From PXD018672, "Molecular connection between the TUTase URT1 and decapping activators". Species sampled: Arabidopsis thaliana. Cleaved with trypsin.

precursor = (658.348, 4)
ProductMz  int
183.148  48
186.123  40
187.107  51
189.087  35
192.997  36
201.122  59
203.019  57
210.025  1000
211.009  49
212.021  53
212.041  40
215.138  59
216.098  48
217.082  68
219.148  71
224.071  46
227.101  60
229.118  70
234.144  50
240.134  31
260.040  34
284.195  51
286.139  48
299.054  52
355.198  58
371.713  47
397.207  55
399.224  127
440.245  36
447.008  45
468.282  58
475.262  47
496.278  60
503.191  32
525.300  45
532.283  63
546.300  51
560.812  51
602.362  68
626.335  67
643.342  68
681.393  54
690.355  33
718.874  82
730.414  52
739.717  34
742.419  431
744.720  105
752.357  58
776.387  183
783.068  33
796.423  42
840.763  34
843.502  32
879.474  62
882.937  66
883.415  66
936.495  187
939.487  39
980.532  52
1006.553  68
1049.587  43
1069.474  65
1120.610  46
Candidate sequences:
1. LGLDPEKINVN(+0.98)GGAMAIGHPLGATGAR (0.98)
Mods: deamidation on N11
Molecular formula: C113H188N34O36S
Share of listed intensity explained: 43%
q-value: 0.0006
Protein: 3-ketoacyl-CoA thiolase 2, peroxisomal (PED1, Q56WD9)
Location: 375-401
Observed mass: 2629.363 Da
Order taken from the database: L1-L3, E6-K7, G13-A14, P20-L21, A23-R27
Fragment ions:
475.26 → y5
532.28 → y6
742.42 → y8
371.71 → y8²⁺
879.47 → y9
440.25 → y9²⁺
936.50 → y10
1049.59 → y11
525.30 → y11²⁺
1120.61 → y12
560.81 → y12²⁺
718.87 → y16²⁺
776.39 → y17²⁺
882.94 → y19²⁺
939.49 → y20²⁺
744.72 → y23³⁺
783.07 → y24³⁺
284.20 → b3
399.22 → b4
496.28 → b5
980.53 → b9
626.34 → b12²⁺
690.36 → b14²⁺
468.28 → a5
286.14 → int. GLD
355.20 → int. PEK
681.39 → int. PEKINV